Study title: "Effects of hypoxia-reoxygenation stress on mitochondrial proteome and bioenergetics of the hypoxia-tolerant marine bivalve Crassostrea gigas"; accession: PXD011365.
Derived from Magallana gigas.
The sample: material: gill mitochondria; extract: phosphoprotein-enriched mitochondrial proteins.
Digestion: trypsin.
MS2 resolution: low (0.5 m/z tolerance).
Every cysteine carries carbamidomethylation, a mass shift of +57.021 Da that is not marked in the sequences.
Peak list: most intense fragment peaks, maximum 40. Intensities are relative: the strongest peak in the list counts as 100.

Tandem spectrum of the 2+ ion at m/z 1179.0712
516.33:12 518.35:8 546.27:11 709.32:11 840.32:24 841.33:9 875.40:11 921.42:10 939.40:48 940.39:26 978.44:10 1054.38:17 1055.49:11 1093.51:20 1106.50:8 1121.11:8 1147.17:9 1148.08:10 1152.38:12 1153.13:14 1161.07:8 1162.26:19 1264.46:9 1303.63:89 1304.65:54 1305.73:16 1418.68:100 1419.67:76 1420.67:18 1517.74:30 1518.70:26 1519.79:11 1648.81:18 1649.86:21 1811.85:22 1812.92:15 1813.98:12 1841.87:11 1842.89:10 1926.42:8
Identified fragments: 516.33 y4+, 978.44 y8+, 1093.51 y9+, 1303.63 y11+, 1418.68 y12+, 1517.74 y13+, 1648.81 y14+, 1811.85 y15+, 546.27 b5+, 709.32 b6+, 840.32 b7+, 939.40 b8+, 1054.38 b9+, 1264.46 b11+, 1841.87 b16+, 921.42 b8-H2O+, 841.33 b7+ isotope, 940.39 b8+ isotope, 1055.49 b9+ isotope, 1304.65 y11+ isotope, 1419.67 y12+ isotope, 1518.70 y13+ isotope, 1649.86 y14+ isotope, 1812.92 y15+ isotope, 1842.89 b16+ isotope
Likeliest peptide: GM(ox)EVIYMVDPIDEYAVQQLK [90%]
Mods: oxidation on M2; Formula: C105H165N23O34S2; Backbone bonds with an ion: 8 of 19; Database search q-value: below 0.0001; Neutral mass: 2356.128 Da; Order not shown by the fragments: G1-I5, P10-I11, E13-V16, Q17-K20